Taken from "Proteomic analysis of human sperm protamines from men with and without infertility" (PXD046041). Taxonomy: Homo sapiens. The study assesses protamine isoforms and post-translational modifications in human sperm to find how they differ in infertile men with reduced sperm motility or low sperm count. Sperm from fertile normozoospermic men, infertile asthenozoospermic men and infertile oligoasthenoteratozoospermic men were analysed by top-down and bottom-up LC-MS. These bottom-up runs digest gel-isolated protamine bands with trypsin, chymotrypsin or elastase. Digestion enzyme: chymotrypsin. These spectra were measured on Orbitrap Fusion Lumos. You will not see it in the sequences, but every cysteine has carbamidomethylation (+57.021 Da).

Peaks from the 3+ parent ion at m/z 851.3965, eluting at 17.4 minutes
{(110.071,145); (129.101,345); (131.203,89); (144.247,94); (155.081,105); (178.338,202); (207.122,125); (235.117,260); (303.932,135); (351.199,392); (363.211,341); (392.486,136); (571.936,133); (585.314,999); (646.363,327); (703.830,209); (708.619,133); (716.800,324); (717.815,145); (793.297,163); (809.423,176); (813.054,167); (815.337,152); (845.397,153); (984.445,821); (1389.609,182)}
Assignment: DVRFKPGESFGGETSNSGDPHKGF
Assignment confidence: low, 60%
Other candidates: none found
Ion assignments:
{(110.071,145) [Imm-H]; (129.101,345) [?]; (131.203,89) [?]; (144.247,94) [?]; (155.081,105) [internal PG]; (178.338,202) [?]; (207.122,125) [internal PH-CO]; (235.117,260) [internal PH]; (303.932,135) [?]; (351.199,392) [y3]; (363.211,341) [b6-H2O 2+]; (392.486,136) [?]; (571.936,133) [?]; (585.314,999) [y5]; (646.363,327) [b5]; (703.830,209) [b13 2+]; (708.619,133) [?]; (716.800,324) [?]; (717.815,145) [?]; (793.297,163) [?]; (809.423,176) [?]; (813.054,167) [y23 3+]; (815.337,152) [?]; (845.397,153) [precursor-H2O 3+]; (984.445,821) [b19 2+]; (1389.609,182) [y14]}